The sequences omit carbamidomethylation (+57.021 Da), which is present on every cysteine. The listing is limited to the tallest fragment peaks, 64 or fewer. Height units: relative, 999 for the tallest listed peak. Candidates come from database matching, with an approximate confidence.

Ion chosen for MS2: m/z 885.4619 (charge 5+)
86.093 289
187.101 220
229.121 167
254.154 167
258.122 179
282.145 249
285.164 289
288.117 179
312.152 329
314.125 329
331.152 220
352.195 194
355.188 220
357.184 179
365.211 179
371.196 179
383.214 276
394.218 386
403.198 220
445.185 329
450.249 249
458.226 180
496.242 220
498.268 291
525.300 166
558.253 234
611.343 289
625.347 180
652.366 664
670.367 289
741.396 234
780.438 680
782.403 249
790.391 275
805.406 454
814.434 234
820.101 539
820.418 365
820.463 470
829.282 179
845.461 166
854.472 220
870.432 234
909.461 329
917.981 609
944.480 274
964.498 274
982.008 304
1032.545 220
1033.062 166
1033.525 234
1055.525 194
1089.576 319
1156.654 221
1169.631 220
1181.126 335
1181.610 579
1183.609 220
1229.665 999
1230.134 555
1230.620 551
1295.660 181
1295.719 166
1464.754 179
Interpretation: ELSVQLQPTDALLCVANLPPSLTQQQFEELVRPFGSLER (0.60)
Observed mass: 4422.273 Da
Assignments:
86.093 289 unknown
187.101 220 unknown
229.121 167 unknown
254.154 167 unknown
258.122 179 unknown
282.145 249 int PPS
285.164 289 unknown
288.117 179 int TDA
312.152 329 b3-H2O
314.125 329 unknown
331.152 220 unknown
352.195 194 unknown
355.188 220 unknown
357.184 179 unknown
365.211 179 unknown
371.196 179 unknown
383.214 276 unknown
394.218 386 unknown
403.198 220 unknown
445.185 329 int CVAN
450.249 249 unknown
458.226 180 unknown
496.242 220 unknown
498.268 291 unknown
525.300 166 unknown
558.253 234 unknown
611.343 289 int PTDALL
625.347 180 unknown
652.366 664 b6-H2O
670.367 289 b6
741.396 234 unknown
780.438 680 b7-H2O
782.403 249 unknown
790.391 275 unknown
805.406 454 y7
814.434 234 unknown
820.101 539 y21+++
820.418 365 unknown
820.463 470 unknown
829.282 179 unknown
845.461 166 unknown
854.472 220 unknown
870.432 234 unknown
909.461 329 y15-NH3++
917.981 609 y15++
944.480 274 y8-NH3
964.498 274 unknown
982.008 304 y16++
1032.545 220 y17++
1033.062 166 unknown
1033.525 234 unknown
1055.525 194 unknown
1089.576 319 unknown
1156.654 221 y10-NH3
1169.631 220 unknown
1181.126 335 y20++
1181.610 579 unknown
1183.609 220 unknown
1229.665 999 unknown
1230.134 555 unknown
1230.620 551 unknown
1295.660 181 b12
1295.719 166 unknown
1464.754 179 unknown

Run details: The sample was prepared from Homo sapiens. Recorded for this sample: material: induced pluripotent stem cells; strain: 32R1-P32. Proteolytic enzyme: trypsin. Data acquired on TripleTOF 5600.